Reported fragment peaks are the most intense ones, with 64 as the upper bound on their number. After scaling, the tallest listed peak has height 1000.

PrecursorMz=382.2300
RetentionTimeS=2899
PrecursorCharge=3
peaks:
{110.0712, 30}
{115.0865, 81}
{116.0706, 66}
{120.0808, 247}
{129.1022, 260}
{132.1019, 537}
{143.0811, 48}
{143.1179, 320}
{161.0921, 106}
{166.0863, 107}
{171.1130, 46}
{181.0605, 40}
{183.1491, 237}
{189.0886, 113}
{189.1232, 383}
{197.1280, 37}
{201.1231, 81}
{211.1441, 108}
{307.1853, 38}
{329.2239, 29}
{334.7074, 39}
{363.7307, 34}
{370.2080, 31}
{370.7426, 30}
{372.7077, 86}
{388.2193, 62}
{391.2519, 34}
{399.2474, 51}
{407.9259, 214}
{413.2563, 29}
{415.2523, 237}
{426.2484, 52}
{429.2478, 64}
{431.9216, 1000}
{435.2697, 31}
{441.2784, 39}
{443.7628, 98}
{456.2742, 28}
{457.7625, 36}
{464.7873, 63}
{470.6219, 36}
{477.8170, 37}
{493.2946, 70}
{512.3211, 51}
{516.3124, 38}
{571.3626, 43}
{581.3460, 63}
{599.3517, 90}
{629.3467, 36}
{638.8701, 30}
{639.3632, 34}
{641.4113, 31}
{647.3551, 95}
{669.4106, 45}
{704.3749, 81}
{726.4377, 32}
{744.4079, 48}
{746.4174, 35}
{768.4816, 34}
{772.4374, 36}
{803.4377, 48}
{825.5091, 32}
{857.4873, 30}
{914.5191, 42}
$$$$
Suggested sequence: STKAKMPIVGL (99%)
Chemical formula: C51H93N13O14S; Precursor mass error: -0.3 ppm; Matched intensity: 27%; Observed mass: 1143.668 Da
Fragment ions: 132.1019 is y1; 161.0921 is a2; 171.1130 is y2-H2O; 189.0886 is b2; 189.1232 is y2; 370.2080 is b4-H2O; 372.7077 is b7^2; 388.2193 is b4; 429.2478 is b8^2; 516.3124 is b5; 629.3467 is b6-H2O; 647.3551 is b6; 744.4079 is b7; 857.4873 is b8

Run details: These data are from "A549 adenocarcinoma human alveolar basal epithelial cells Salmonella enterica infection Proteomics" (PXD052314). Organisms in this study: Escherichia coli and Homo sapiens. The sample: strain: A549; material: cells. These are peptides measured without any protease digest. For these measurements the instrument was Orbitrap Exploris 480 and fragmentation was done by HCD.